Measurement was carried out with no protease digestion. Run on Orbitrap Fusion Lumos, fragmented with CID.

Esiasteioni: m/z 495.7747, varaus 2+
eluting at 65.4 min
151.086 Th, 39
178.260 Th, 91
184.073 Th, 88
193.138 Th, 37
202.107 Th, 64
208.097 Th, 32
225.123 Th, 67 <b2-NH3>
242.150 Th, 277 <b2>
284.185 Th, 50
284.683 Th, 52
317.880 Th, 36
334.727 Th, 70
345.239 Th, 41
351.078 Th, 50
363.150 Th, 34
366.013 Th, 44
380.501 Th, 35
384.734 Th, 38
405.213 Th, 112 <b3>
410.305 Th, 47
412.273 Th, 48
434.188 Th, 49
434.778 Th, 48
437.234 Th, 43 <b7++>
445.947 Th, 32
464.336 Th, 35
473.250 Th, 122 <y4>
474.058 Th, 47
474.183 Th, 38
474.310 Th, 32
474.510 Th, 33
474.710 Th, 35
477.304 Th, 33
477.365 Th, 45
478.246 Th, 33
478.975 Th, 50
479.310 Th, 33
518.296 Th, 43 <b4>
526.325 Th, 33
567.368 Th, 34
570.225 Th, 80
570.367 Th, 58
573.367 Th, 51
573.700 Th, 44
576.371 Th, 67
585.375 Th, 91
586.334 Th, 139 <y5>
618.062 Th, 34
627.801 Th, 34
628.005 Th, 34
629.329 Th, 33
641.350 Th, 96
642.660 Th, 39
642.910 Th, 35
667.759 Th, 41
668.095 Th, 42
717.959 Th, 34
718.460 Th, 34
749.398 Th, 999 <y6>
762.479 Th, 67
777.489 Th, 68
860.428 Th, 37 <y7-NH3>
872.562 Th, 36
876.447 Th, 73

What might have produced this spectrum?
LQYIFAHV (99%)

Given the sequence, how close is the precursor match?
From the calculated m/z, 495.7740, an error of +1.4 ppm follows.

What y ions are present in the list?
y4, y5 and y6.